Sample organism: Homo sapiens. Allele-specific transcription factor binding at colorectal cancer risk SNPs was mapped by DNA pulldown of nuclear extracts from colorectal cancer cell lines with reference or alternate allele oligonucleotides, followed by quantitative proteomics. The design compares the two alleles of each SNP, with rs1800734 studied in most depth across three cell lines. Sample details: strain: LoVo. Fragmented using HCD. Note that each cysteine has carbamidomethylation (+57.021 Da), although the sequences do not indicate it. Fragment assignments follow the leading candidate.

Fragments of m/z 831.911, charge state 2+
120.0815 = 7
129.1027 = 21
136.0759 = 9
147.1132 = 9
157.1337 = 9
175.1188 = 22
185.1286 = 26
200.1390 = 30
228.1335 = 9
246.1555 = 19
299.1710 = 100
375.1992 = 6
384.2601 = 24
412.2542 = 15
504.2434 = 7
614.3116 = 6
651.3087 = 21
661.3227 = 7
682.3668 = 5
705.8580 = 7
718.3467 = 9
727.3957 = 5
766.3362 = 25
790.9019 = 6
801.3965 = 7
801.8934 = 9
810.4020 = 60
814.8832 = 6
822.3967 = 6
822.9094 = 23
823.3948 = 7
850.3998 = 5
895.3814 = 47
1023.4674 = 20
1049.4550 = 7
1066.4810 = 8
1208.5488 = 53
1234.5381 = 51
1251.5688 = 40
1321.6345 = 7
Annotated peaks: 175.1188: y1 | 246.1555: y2 | 375.1992: y3 | 504.2434: y4 | 651.3087: y5 | 766.3362: y6 | 895.3814: y7 | 1023.4674: y8 | 1208.5488: y10 | 1321.6345: y11 | 661.3227: y11^2+ | 718.3467: y12^2+ | 228.1335: b2 | 129.1027: a1 | 200.1390: a2 | 822.9094: parent-H2O^2+ | 823.3948: parent-NH3^2+ | 299.1710: int ANI | 120.0815: Imm-F
Proposed peptide: [Carbamyl]-LANIGQKEDFEEAR, probability 0.98
Modifications: carbamylation on the N-terminus
Elemental formula: C70H111N21O26
Calculated mass: 1661.8009 Da
Bond coverage: 11 of 13
Neutral mass: 1661.807 Da